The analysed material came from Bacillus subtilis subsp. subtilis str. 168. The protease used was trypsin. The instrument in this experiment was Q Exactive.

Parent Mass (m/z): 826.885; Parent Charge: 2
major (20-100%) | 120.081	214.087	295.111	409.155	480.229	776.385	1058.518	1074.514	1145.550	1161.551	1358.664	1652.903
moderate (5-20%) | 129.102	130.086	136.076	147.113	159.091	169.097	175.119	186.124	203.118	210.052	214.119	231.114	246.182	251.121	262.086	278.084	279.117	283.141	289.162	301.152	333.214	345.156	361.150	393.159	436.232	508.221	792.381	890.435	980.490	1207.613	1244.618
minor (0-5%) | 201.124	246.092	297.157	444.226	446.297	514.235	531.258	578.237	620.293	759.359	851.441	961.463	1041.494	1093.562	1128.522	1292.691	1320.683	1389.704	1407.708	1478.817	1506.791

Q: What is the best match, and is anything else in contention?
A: FM[+15.9949]NVSPANPGWFNR, 99%

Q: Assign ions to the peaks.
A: imm(F) at 120.081; imm(W) at 159.091; int. PA at 169.097; y1 at 175.119; int. NV-CO at 186.124; int. NV at 214.119; b2-CH4SO at 231.114; int. M[+15.9949]N at 262.086; int. PAN at 283.141; y2 at 289.162; b2 at 295.111; int. NVS at 301.152; b3-CH4SO at 345.156; b3 at 409.155; y3 at 436.232; b4-CH4SO at 444.226; a4 at 480.229; b4 at 508.221; b5-CH4SO at 531.258; y6-NH3 at 759.359; y6 at 776.385; y7 at 890.435; y8 at 961.463; y9-NH3 at 1041.494; y9 at 1058.518; y10-NH3 at 1128.522; y10 at 1145.550; y11 at 1244.618; y12 at 1358.664